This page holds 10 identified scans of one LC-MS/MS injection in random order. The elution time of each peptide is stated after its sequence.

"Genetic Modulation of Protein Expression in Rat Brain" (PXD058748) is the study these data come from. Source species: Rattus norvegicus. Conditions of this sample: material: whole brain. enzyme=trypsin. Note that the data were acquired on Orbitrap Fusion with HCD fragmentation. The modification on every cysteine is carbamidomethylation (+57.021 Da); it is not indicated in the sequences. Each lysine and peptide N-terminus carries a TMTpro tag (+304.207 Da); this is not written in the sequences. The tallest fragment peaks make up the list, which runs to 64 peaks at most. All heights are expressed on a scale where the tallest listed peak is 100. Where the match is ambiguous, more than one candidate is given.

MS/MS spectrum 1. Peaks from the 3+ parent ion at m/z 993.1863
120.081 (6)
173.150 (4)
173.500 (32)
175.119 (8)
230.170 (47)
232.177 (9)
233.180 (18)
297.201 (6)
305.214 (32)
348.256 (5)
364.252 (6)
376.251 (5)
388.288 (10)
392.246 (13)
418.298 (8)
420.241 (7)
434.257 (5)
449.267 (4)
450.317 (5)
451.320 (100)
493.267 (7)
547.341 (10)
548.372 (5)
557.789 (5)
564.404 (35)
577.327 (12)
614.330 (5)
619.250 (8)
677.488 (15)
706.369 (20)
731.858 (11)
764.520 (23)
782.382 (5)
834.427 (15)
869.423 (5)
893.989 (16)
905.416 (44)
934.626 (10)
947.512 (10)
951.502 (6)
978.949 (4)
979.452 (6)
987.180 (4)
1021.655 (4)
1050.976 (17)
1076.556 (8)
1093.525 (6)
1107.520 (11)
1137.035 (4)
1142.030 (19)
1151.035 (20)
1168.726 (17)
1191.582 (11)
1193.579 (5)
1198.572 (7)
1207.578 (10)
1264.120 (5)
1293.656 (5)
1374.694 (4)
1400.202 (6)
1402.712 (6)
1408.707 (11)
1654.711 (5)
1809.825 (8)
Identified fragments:
| m/z | ion |
|---|---|
| 120.081 | Imm-F |
| 305.214 | cleaved tag |
| 364.252 | a1 |
| 392.246 | b1 |
| 449.267 | b2 |
| 451.320 | y1 |
| 564.404 | y2 |
| 577.327 | b3 |
| 677.488 | y3 |
| 706.369 | b4 |
| 731.858 | b10 2+ |
| 764.520 | y4 |
| 782.382 | b11 2+ |
| 834.427 | b5 |
| 893.989 | y13 2+ |
| 905.416 | b13 2+ |
| 934.626 | y6 |
| 947.512 | b6 |
| 951.502 | y14 2+ |
| 978.949 | b14 2+ |
| 979.452 | b14 2+ isotope |
| 987.180 | parent-H2O 3+ |
| 1021.655 | y7 |
| 1050.976 | b16 2+ |
| 1076.556 | b7 |
| 1107.520 | b17 2+ |
| 1142.030 | b18-H2O 2+ |
| 1151.035 | b18 2+ |
| 1168.726 | y8 |
| 1191.582 | b8 |
| 1198.572 | b19-H2O 2+ |
| 1207.578 | b19 2+ |
| 1264.120 | b20 2+ |
| 1293.656 | y20 2+ |
| 1809.825 | b13 |
Call: SGQEQIEDRDTMDFSGLSLIK [99%]
Recorded at 89.8 min

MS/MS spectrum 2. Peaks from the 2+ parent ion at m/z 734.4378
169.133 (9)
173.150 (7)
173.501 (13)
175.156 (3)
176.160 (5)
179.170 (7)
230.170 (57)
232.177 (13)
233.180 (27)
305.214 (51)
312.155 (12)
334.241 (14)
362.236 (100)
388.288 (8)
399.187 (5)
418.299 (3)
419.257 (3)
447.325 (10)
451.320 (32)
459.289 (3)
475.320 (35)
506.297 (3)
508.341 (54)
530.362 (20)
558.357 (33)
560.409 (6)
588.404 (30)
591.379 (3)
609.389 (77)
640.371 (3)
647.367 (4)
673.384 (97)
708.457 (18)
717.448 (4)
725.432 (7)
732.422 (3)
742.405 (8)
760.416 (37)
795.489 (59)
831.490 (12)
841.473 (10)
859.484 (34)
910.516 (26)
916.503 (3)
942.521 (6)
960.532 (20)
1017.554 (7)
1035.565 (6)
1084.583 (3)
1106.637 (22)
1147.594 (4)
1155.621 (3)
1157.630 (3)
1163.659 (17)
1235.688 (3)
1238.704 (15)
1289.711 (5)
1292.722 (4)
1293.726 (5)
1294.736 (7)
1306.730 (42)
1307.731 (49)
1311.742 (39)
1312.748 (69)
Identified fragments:
| m/z | ion |
|---|---|
| 305.214 | cleaved tag |
| 312.155 | int. PVD |
| 334.241 | a1 |
| 362.236 | b1 |
| 399.187 | int. PVDS |
| 451.320 | y1 |
| 459.289 | b2 |
| 508.341 | y2 |
| 530.362 | a3 |
| 558.357 | b3 |
| 591.379 | y3-H2O |
| 609.389 | y3 |
| 673.384 | b4 |
| 708.457 | y4 |
| 725.432 | parent-H2O 2+ |
| 732.422 | a5 |
| 742.405 | b5-H2O |
| 760.416 | b5 |
| 795.489 | y5 |
| 831.490 | a6 |
| 841.473 | b6-H2O |
| 859.484 | b6 |
| 910.516 | y6 |
| 942.521 | b7-H2O |
| 960.532 | b7 |
| 1017.554 | b8 |
| 1106.637 | y8 |
Call: GPVDSVTGK [99%]
Recorded at 35.1 min

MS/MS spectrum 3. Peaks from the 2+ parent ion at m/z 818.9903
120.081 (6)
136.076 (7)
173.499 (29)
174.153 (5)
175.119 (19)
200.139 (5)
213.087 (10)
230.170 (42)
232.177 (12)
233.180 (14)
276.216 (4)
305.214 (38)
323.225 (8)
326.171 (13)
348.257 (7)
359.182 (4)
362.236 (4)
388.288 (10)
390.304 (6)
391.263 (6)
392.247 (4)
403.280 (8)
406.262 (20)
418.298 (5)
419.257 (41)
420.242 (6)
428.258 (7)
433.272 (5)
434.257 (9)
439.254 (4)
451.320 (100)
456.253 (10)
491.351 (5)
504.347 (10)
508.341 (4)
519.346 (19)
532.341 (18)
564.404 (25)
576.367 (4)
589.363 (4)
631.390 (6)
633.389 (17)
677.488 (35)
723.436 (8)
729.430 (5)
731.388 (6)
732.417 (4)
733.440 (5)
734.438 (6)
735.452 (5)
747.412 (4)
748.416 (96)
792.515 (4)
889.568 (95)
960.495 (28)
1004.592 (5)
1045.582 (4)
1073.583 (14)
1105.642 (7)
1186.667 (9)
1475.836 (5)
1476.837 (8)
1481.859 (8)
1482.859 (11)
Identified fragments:
| m/z | ion |
|---|---|
| 213.087 | int. DP |
| 305.214 | cleaved tag |
| 326.171 | int. PDL |
| 391.263 | a1 |
| 419.257 | b1 |
| 439.254 | int. PDLI |
| 451.320 | y1 |
| 504.347 | a2 |
| 532.341 | b2 |
| 564.404 | y2 |
| 633.389 | b3 |
| 677.488 | y3 |
| 731.388 | b4-NH3 |
| 748.416 | b4 |
| 792.515 | y4 |
| 889.568 | y5 |
| 960.495 | b6 |
| 1004.592 | y6 |
| 1045.582 | a7 |
| 1073.583 | b7 |
| 1105.642 | y7 |
| 1186.667 | b8 |
Call: NLTDPDLIK [99%]
Recorded at 65.3 min

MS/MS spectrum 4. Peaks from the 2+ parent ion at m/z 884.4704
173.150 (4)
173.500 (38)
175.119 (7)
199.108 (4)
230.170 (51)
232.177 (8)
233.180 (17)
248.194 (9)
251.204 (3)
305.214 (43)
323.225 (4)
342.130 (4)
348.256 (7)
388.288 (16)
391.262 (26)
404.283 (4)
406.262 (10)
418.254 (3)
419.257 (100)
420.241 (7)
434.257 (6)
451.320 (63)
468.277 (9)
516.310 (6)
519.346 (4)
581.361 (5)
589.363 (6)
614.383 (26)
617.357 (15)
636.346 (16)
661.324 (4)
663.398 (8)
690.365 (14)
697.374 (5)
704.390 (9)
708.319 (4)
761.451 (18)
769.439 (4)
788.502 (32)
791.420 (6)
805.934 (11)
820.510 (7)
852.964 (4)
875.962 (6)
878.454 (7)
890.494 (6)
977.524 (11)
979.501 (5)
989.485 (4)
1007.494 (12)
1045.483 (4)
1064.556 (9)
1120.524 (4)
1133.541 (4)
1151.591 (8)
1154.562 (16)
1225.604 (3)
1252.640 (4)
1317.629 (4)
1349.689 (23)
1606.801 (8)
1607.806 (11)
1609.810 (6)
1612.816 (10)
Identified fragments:
| m/z | ion |
|---|---|
| 199.108 | int. PT |
| 305.214 | cleaved tag |
| 391.262 | a1 |
| 419.257 | b1 |
| 451.320 | y1 |
| 516.310 | b2 |
| 589.363 | a3 |
| 614.383 | y2 |
| 617.357 | b3 |
| 704.390 | b4 |
| 761.451 | y3 |
| 791.420 | b5 |
| 875.962 | parent-NH3 2+ |
| 878.454 | b6 |
| 890.494 | y4 |
| 977.524 | y5 |
| 979.501 | a7 |
| 989.485 | b7-H2O |
| 1007.494 | b7 |
| 1064.556 | y6 |
| 1151.591 | y7 |
| 1154.562 | b8 |
| 1252.640 | y8 |
| 1317.629 | b9 |
| 1349.689 | y9 |
Call: NPTSSSEFYK [99%]
Recorded at 40.9 min

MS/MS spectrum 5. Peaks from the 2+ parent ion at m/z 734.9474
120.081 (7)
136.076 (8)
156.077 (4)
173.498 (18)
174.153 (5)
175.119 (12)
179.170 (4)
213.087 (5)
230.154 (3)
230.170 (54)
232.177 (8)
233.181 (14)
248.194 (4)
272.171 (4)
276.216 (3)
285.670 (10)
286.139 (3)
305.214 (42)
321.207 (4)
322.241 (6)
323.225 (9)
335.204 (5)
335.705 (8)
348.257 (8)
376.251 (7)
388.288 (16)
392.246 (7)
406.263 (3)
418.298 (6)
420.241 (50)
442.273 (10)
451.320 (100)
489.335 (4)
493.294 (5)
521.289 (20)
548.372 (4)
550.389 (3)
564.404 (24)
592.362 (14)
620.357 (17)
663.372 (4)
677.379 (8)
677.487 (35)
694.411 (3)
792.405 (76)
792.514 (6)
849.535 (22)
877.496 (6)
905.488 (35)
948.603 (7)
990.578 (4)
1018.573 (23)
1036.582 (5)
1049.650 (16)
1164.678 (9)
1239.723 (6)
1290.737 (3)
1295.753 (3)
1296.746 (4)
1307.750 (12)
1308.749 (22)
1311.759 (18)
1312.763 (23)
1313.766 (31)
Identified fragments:
| m/z | ion |
|---|---|
| 286.139 | int. GDL |
| 305.214 | cleaved tag |
| 392.246 | a1 |
| 420.241 | b1 |
| 451.320 | y1 |
| 493.294 | a2 |
| 521.289 | b2 |
| 564.404 | y2 |
| 592.362 | a3 |
| 620.357 | b3 |
| 677.379 | b4 |
| 677.487 | y3 |
| 792.405 | b5 |
| 792.514 | y4 |
| 849.535 | y5 |
| 877.496 | a6 |
| 905.488 | b6 |
| 948.603 | y6 |
| 990.578 | a7 |
| 1018.573 | b7 |
| 1049.650 | y7 |
Call: DTVGDLLK [99%]
Recorded at 65.6 min

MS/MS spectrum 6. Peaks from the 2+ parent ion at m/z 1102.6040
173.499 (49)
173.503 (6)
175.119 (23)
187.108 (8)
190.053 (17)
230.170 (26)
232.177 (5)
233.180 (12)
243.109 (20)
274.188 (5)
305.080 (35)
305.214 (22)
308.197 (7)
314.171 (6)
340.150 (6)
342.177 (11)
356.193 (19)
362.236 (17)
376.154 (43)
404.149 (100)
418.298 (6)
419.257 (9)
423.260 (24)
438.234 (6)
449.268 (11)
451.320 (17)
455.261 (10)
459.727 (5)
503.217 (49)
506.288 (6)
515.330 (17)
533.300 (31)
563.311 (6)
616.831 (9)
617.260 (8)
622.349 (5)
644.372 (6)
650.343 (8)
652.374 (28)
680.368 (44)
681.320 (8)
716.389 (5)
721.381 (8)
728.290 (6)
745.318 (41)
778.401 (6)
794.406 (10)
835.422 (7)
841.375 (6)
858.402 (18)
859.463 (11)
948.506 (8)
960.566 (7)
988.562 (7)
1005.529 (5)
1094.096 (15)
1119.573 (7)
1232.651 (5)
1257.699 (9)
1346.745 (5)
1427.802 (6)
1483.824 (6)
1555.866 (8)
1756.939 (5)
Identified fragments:
| m/z | ion |
|---|---|
| 175.119 | y1 |
| 274.188 | y2 |
| 305.214 | cleaved tag |
| 362.236 | b1 |
| 449.268 | b2 |
| 506.288 | b3 |
| 515.330 | y4 |
| 563.311 | b4 |
| 622.349 | a5 |
| 644.372 | y5 |
| 650.343 | b5 |
| 721.381 | b6 |
| 778.401 | b7 |
| 835.422 | b8 |
| 859.463 | y7 |
| 948.506 | b9 |
| 1005.529 | b10 |
| 1094.096 | parent-NH3 2+ |
| 1119.573 | b11 |
| 1232.651 | b12 |
| 1483.824 | y14 |
Call: GSGGSAGGLGNLISQEQLVR [99%]
Recorded at 79.6 min

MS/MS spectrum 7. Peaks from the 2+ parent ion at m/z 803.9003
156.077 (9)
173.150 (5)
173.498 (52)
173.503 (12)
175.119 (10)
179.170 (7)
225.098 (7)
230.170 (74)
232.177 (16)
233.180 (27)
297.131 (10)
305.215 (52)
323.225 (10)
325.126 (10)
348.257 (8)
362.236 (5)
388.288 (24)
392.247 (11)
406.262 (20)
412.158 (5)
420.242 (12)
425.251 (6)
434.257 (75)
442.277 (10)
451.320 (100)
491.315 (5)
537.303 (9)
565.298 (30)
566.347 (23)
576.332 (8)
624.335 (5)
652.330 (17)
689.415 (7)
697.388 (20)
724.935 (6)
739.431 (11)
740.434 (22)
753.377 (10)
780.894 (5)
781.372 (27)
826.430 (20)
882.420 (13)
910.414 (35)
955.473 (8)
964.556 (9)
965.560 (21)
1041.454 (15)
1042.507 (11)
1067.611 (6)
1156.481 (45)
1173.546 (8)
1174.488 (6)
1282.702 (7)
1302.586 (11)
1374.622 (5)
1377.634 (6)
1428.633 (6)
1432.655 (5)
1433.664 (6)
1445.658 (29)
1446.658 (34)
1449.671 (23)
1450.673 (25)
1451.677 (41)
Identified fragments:
| m/z | ion |
|---|---|
| 305.215 | cleaved tag |
| 406.262 | a1 |
| 434.257 | b1 |
| 451.320 | y1 |
| 537.303 | a2 |
| 565.298 | b2 |
| 566.347 | y2 |
| 624.335 | a3 |
| 652.330 | b3 |
| 697.388 | y3 |
| 753.377 | a4 |
| 781.372 | b4 |
| 826.430 | y4 |
| 882.420 | a5 |
| 910.414 | b5 |
| 955.473 | y5 |
| 1041.454 | b6 |
| 1042.507 | y6 |
| 1156.481 | b7 |
| 1173.546 | y7 |
Call: EMSEEMDK [99%]
Recorded at 33.9 min

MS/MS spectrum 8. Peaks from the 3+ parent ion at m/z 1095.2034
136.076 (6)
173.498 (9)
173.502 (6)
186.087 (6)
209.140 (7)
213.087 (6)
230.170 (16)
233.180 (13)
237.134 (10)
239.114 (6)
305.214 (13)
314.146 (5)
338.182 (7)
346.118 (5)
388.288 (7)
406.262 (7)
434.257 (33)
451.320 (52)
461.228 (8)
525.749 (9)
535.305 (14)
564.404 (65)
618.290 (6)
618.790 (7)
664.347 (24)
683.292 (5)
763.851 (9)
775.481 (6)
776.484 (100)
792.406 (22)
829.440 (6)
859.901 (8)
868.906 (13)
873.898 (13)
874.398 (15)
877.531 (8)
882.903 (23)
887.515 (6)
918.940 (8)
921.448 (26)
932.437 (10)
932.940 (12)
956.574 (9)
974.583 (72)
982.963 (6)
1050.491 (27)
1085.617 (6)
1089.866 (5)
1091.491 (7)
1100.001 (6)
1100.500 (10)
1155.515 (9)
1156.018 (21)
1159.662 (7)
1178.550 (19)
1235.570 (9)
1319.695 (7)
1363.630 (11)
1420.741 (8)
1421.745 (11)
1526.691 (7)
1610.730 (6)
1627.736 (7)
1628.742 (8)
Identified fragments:
| m/z | ion |
|---|---|
| 136.076 | Imm-Y |
| 186.087 | int. QG |
| 209.140 | int. HV-CO |
| 213.087 | int. PD |
| 237.134 | int. HV |
| 239.114 | int. TH |
| 305.214 | cleaved tag |
| 314.146 | int. QGQ |
| 338.182 | int. THV |
| 346.118 | int. CGQ |
| 406.262 | a1 |
| 434.257 | b1 |
| 451.320 | y1 |
| 535.305 | b2 |
| 564.404 | y2 |
| 664.347 | b3 |
| 776.484 | y4 |
| 792.406 | b4 |
| 873.898 | b12-H2O 2+ |
| 874.398 | b12-NH3 2+ |
| 877.531 | y5 |
| 882.903 | b12 2+ |
| 921.448 | b5 |
| 932.437 | b13 2+ |
| 932.940 | b13 2+ isotope |
| 956.574 | y6-H2O |
| 974.583 | y6 |
| 982.963 | b14 2+ |
| 1050.491 | b6 |
| 1085.617 | y7-NH3 |
| 1091.491 | b16 2+ |
| 1155.515 | b17 2+ |
| 1156.018 | b17 2+ isotope |
| 1159.662 | y8 |
| 1178.550 | b7 |
| 1235.570 | b8 |
| 1319.695 | y9 |
| 1363.630 | b9 |
| 1420.741 | y10 |
| 1421.745 | y10 isotope |
| 1526.691 | b10 |
| 1627.736 | b11 |
| 1628.742 | b11 isotope |
Call: ETEQEEQGQYTHVTCGQPTPDLK [99%]
Recorded at 43.3 min

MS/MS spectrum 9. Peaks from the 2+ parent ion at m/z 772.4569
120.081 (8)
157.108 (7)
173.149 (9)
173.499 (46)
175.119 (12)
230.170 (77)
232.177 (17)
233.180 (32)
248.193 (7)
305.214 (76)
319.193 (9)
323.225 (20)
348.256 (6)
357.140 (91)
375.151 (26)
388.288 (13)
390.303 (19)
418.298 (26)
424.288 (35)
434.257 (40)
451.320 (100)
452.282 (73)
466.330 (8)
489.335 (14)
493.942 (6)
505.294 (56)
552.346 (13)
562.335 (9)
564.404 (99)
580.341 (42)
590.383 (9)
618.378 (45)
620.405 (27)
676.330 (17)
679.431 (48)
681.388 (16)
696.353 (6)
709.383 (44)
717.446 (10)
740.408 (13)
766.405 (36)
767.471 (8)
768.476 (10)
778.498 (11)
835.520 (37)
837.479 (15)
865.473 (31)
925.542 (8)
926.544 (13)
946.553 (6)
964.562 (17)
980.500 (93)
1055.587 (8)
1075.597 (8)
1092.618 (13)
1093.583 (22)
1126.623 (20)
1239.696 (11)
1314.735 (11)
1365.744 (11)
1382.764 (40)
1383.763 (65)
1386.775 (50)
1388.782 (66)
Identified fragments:
| m/z | ion |
|---|---|
| 120.081 | Imm-F |
| 305.214 | cleaved tag |
| 424.288 | a1 |
| 451.320 | y1 |
| 452.282 | b1 |
| 552.346 | a2 |
| 562.335 | b2-H2O |
| 564.404 | y2 |
| 580.341 | b2 |
| 679.431 | y3 |
| 681.388 | a3 |
| 709.383 | b3 |
| 766.405 | b4 |
| 778.498 | y4 |
| 835.520 | y5 |
| 837.479 | a5 |
| 865.473 | b5 |
| 946.553 | y6-H2O |
| 964.562 | y6 |
| 980.500 | b6 |
| 1075.597 | y7-NH3 |
| 1092.618 | y7 |
| 1093.583 | b7 |
Call: FQEGVDIK [90%]
Recorded at 55.8 min

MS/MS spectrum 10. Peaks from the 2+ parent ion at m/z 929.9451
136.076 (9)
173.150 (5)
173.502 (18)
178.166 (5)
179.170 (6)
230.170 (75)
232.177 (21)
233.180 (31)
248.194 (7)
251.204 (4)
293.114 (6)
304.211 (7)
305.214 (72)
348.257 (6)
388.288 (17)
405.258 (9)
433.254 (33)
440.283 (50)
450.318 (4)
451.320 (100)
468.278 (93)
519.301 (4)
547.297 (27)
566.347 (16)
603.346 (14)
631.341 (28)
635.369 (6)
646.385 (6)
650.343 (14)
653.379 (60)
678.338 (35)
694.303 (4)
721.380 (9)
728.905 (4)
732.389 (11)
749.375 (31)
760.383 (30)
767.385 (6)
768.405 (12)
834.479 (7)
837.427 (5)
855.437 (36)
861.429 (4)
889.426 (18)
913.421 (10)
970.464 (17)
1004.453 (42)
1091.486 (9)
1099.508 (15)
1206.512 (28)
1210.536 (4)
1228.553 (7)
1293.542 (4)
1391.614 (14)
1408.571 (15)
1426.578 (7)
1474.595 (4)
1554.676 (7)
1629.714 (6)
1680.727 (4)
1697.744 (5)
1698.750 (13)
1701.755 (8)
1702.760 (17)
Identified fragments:
| m/z | ion |
|---|---|
| 136.076 | Imm-Y |
| 293.114 | int. YE |
| 305.214 | cleaved tag |
| 440.283 | a1 |
| 451.320 | y1 |
| 468.278 | b1 |
| 566.347 | y2 |
| 603.346 | a2 |
| 631.341 | b2 |
| 635.369 | y3-H2O |
| 653.379 | y3 |
| 732.389 | a3 |
| 760.383 | b3 |
| 768.405 | y4 |
| 837.427 | y5-H2O |
| 855.437 | y5 |
| 861.429 | a4 |
| 889.426 | b4 |
| 970.464 | y6 |
| 1004.453 | b5 |
| 1091.486 | b6 |
| 1099.508 | y7 |
| 1206.512 | b7 |
| 1210.536 | y8-H2O |
| 1228.553 | y8 |
| 1293.542 | b8 |
| 1391.614 | y9 |
| 1408.571 | b9 |
Call: YYEEDSDSDK [99%]
Recorded at 27.7 min